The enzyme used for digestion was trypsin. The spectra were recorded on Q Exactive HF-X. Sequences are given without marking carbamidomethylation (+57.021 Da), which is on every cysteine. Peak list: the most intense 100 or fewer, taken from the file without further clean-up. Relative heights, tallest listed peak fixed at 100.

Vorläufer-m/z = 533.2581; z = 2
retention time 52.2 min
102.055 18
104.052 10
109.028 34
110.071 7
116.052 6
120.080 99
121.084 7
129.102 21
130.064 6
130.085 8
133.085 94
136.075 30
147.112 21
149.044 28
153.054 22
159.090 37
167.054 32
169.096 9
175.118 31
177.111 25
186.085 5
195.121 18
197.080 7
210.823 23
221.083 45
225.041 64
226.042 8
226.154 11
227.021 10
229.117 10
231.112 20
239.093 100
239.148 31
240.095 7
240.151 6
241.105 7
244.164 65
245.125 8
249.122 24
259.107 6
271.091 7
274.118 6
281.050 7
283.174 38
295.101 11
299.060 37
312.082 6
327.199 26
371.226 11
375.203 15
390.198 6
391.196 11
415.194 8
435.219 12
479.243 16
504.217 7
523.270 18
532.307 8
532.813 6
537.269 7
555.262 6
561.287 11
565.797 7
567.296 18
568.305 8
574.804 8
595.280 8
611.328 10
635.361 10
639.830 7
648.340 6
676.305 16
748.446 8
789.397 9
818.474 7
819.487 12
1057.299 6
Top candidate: EFLDWMPK (medium); alternatively EFIDWMPK (very low)
These differ only by I and L, which have the same mass.
Precursor neutral mass: 1064.502 Da
Peak annotations for the leading candidate: 120.080 F immonium, 244.164 y2, 159.090 W immonium, 249.122 a2, 147.112 y1, 129.102 y1-H2O, 102.055 a1, 676.305 y5, 375.203 y3, 226.154 y2-H2O, 561.287 y4, 104.052 M immonium, 789.397 y6, 130.085 y1-NH3, 415.194 LDW internal, 121.084 F immonium M+1, 390.198 b3, 259.107 b2-H2O